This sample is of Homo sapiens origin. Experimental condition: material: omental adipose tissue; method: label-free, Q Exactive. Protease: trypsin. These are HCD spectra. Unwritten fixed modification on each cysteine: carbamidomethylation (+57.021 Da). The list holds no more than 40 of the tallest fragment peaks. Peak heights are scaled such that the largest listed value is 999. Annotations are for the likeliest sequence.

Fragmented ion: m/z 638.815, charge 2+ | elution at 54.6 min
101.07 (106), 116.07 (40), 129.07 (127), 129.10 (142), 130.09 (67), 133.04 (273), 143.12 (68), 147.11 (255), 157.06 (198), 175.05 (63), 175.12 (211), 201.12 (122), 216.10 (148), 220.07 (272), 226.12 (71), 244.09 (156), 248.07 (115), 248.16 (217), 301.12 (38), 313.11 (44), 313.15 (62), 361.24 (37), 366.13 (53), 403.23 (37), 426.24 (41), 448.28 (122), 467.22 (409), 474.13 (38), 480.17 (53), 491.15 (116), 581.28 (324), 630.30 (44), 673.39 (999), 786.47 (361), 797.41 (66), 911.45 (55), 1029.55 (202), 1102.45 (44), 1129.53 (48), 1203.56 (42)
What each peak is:
147.11,y1 +K
248.16,y2 +T
361.24,y3 +I
448.28,y4 +S
673.39,y6 +PQ
786.47,y7 +L
248.07,b2 +CS
491.15,b4 +NQ[+0.9840]
129.10,y1-H2O
130.09,y1-NH3
474.13,b4-NH3
133.04,a1
220.07,a2
630.30,prec-NH3^2+
201.12,internal SI
216.10,internal QS
226.12,internal PQ
244.09,internal NQ[+0.9840]
313.15,internal PQS
426.24,internal LPQS
101.07,imm. Q
Assignment: CSNQ[+0.9840]LPQSITK
Estimated confidence: 50%
Not ruled out: CSN[+0.9840]QLPQSITK [50%]
From protein: Fibrillin-1 (FBN1, P35555); Protein positions: 345-355; Organism: Homo sapiens; Measured neutral mass: 1275.615 Da